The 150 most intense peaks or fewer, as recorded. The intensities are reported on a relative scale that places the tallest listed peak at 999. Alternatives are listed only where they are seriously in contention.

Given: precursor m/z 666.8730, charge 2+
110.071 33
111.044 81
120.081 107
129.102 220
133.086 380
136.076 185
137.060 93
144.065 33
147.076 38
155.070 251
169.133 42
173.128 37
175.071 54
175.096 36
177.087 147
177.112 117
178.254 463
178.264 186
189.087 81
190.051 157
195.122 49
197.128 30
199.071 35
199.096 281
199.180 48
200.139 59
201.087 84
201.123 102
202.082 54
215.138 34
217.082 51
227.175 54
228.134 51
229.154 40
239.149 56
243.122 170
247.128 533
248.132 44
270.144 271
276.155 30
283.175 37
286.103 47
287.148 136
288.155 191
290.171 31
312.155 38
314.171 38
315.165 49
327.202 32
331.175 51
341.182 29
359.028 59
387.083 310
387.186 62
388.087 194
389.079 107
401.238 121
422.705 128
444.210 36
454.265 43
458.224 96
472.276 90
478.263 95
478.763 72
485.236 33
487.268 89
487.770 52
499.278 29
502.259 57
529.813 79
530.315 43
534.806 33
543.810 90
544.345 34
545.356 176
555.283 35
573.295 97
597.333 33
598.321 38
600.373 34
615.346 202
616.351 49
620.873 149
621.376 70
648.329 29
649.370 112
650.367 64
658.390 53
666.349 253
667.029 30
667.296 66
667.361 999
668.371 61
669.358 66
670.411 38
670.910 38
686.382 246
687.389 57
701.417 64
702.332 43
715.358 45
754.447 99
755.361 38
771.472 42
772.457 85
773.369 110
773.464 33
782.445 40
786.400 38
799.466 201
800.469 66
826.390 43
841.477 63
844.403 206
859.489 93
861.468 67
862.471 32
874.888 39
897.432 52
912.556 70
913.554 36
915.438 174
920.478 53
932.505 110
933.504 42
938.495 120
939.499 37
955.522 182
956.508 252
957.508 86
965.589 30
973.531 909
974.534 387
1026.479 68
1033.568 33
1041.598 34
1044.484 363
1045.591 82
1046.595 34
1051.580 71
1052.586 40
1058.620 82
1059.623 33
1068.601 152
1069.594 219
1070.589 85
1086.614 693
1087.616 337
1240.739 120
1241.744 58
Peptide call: SSILAKTASNIID
Estimated confidence: 99%
Chemical formula: C57H101N15O21; Theoretical neutral mass: 1331.7296 Da; Mass error: +1.4 ppm; Backbone bonds with an ion: 10 of 12; From protein: Ragulator complex protein LAMTOR1 (LAMTOR1, Q6IAA8); Location: 55-67; Observed mass: 1331.731 Da; Order not fixed by the main ion series: I12-D13
Assigned peaks: 147.076 (a2), 175.071 (b2), 247.128 (y2), 248.132 (y2 M+1), 270.144 (b3-H2O), 288.155 (b3), 315.165 (internal-SNI), 401.238 (b4), 454.265 (b5-H2O), 472.276 (b5), 478.263 (b10-H2O++), 478.763 (b10-H2O++ M+1), 487.268 (b10++), 487.770 (b10++ M+1), 534.806 (b11-H2O++), 543.810 (b11++), 600.373 (b6), 701.417 (b7), 715.358 (y7-H2O), 754.447 (b8-H2O), 772.457 (b8), 773.464 (b8 M+1), 841.477 (b9-H2O), 859.489 (b9), 861.468 (y8), 862.471 (y8 M+1), 932.505 (y9), 933.504 (y9 M+1), 955.522 (b10-H2O), 956.508 (b10-NH3), 957.508 (b10-NH3 M+1), 973.531 (b10), 974.534 (b10 M+1), 1045.591 (y10), 1046.595 (y10 M+1), 1058.620 (a11), 1059.623 (a11 M+1), 1068.601 (b11-H2O), 1069.594 (b11-NH3), 1070.589 (b11-NH3 M+1), 1086.614 (b11), 1087.616 (b11 M+1)

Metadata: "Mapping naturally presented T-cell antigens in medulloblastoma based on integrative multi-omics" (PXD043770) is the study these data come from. Sample from Homo sapiens. No digest: the peptides were measured without adding a protease. Recorded with HCD fragmentation (instrument: Orbitrap Fusion Lumos).